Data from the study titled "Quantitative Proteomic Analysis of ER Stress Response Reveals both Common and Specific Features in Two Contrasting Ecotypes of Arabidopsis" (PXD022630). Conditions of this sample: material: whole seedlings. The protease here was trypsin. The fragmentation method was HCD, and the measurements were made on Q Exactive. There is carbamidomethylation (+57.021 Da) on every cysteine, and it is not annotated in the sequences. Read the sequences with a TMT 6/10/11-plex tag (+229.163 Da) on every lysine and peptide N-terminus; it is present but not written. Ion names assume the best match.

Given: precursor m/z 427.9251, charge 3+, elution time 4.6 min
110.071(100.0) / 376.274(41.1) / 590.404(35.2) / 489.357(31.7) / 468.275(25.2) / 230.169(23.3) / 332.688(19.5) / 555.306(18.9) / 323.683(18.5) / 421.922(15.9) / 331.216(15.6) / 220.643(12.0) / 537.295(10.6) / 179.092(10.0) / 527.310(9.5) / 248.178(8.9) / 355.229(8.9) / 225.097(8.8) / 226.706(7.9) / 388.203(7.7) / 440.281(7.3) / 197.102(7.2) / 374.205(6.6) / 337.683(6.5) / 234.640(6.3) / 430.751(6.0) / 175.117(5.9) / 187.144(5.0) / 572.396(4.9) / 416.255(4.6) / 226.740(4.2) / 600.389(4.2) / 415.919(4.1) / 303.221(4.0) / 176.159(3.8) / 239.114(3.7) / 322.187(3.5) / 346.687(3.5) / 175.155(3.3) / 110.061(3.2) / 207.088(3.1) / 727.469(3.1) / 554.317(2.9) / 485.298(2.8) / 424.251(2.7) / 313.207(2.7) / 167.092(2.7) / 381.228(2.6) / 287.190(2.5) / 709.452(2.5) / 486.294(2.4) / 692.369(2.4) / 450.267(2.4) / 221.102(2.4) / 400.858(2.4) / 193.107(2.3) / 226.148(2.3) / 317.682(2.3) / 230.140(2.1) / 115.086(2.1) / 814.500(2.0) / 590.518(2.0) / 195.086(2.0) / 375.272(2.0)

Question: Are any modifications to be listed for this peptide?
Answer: None.

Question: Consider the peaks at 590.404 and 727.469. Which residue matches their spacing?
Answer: The match is histidine (H): gap 137.065, residue mass 137.059.

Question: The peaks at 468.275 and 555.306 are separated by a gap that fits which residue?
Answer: A difference of 87.031 is observed; it matches serine (S), residue mass 87.032.

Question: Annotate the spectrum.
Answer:
  376.274 y_1 +K
  489.357 y_2 +I
  590.404 y_3 +T
  727.469 y_4 +H
  814.500 y_5 +S
  331.216 b_1 +T
  468.275 b_2 +H
  234.640 b_2^2
  555.306 b_3 +S
  692.369 b_4 +H
  346.687 b_4^2
  572.396 y_3-18
  287.190 y_3-17^2
  709.452 y_4-18
  355.229 y_4-18^2
  450.267 b_2-18
  537.295 b_3-18
  337.683 b_4-18^2
  388.203 b_5-18^2
  303.221 a_1
  440.281 a_2
  527.310 a_3
  421.922 precursor-18^3
  197.102 HS-28 internal
  207.088 HS-18 internal
  221.102 HT-18 internal
  225.097 HS internal
  239.114 HT internal
  110.071 immonium H
  230.169 cleaved tag

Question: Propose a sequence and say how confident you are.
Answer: THSHTIK
Match confidence: confident
Other candidates: none close

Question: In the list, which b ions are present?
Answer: b1, b2, b3 and b4.

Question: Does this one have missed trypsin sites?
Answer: Zero.

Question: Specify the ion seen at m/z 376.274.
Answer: The identity of the m/z 376.274 peak is y_1: the last residue (K), charge 1+.

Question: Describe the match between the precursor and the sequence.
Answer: Error in ppm: -5.6 (calculated m/z 427.9275).